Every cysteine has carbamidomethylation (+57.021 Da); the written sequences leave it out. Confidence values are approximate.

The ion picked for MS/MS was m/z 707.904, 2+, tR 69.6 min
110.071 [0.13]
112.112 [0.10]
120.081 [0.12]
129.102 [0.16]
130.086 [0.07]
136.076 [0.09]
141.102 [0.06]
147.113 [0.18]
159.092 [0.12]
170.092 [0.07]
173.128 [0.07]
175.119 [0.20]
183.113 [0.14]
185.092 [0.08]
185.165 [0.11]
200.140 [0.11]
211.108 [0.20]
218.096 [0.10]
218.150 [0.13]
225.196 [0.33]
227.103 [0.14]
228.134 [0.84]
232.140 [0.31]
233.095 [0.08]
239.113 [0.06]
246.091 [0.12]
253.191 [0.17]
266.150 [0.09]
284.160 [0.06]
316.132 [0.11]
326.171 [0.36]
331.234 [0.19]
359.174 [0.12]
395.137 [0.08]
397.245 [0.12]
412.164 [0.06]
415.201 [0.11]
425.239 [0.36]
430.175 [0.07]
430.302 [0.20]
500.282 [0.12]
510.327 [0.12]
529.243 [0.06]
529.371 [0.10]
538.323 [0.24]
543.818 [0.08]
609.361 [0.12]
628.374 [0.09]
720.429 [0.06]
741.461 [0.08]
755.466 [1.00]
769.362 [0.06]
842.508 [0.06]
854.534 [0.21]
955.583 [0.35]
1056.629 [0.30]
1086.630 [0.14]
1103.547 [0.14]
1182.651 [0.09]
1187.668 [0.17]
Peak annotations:
147.113: y1 +K
218.150: y2 +A
331.234: y3 +L
430.302: y4 +V
529.371: y5 +V
755.466: y7 +PE
854.534: y8 +V
955.583: y9 +T
1056.629: y10 +T
1187.668: y11 +M
228.134: b2 +IN
359.174: b3 +M
129.102: y1-H2O
130.086: y1-NH3
211.108: b2-NH3
200.140: a2
218.096: internal NM-CO
227.103: internal PE
233.095: internal MT
246.091: internal NM
326.171: internal VPE
425.239: internal VPEV
538.323: internal PEVVL
609.361: internal PEVVLA
Proposed peptides:
1. INMTTVPEVVLAK 99%
Backbone bonds with an ion: 10 of 12 | From protein: S-methyl-5'-thioadenosine phosphorylase (MTAP, Q13126) | Location: 194-206 | Species: Homo sapiens | Precursor neutral mass: 1413.793 Da

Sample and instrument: The origin of the sample is Homo sapiens. The sample: clinical group: histologically normal; time: adult; material: natural killer cells; extract: SDS-PAGE gel protein fractionation; method: gel fractionation, LTQ Orbitrap Elite; fraction: 24. Fragmentation by HCD.